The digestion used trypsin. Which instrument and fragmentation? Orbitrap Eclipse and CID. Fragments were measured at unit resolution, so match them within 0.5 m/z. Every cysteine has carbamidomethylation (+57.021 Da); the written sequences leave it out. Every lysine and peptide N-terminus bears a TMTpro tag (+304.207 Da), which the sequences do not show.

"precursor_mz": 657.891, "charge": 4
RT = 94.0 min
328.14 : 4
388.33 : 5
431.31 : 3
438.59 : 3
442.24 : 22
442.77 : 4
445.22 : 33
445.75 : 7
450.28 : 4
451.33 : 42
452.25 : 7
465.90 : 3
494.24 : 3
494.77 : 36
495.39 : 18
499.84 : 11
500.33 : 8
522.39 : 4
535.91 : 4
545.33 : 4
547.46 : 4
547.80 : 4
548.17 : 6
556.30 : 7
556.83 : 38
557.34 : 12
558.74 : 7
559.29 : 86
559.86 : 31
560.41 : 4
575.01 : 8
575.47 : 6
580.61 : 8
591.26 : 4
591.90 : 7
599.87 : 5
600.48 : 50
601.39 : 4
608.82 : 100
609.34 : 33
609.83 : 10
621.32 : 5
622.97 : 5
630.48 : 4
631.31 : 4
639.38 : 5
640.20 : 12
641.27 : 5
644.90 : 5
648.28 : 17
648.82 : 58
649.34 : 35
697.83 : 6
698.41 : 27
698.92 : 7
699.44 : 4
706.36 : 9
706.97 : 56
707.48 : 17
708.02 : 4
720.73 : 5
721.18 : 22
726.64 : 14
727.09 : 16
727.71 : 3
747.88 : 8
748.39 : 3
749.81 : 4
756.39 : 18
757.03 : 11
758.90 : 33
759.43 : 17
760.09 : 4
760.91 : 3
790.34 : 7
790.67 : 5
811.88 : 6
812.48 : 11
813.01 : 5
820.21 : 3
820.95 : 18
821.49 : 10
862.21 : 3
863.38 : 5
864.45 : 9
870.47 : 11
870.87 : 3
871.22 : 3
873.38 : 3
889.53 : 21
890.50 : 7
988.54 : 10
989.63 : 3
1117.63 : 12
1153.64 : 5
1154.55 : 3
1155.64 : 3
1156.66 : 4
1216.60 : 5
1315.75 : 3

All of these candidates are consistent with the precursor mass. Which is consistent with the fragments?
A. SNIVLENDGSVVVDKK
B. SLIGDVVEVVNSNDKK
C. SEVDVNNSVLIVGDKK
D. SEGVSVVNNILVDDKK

SLIGDVVEVVNSNDKK, candidate B.

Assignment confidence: 0.99
Marked peaks: 442.24: y2^2; 451.33: y1; 452.25: y1+i; 499.84: y3^2; 556.83: y4^2; 559.29: b8^2; 608.82: b9^2; 649.34: b10-18^2; 756.39: y8^2; 758.90: b12^2; 790.34: b5; 820.95: y9^2; 864.45: b14-18^2; 870.47: y10^2; 889.53: b6; 890.50: b6+i; 988.54: b7; 989.63: b7+i; 1117.63: b8; 1216.60: b9; 1315.75: b10